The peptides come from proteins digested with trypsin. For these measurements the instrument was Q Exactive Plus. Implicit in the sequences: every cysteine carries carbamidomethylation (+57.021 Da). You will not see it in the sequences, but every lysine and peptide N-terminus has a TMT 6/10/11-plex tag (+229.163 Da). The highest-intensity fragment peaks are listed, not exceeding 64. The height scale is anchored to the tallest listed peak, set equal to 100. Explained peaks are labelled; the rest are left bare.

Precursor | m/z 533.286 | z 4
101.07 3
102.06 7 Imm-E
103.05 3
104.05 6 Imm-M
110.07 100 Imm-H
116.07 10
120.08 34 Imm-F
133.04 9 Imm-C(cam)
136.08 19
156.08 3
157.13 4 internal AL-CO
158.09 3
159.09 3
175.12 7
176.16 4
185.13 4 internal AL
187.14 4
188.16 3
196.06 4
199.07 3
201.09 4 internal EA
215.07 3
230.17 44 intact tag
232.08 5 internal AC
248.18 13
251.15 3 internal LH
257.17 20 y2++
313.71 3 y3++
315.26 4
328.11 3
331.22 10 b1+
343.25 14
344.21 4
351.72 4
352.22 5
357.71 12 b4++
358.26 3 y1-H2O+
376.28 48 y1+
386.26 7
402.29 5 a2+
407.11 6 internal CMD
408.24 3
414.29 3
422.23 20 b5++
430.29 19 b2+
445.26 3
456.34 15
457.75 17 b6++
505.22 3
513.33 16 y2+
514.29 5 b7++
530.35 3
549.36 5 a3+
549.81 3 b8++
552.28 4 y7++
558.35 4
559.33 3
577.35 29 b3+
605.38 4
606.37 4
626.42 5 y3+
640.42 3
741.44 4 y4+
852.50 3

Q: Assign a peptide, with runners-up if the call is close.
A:
* TVFHEALACMDLHK	high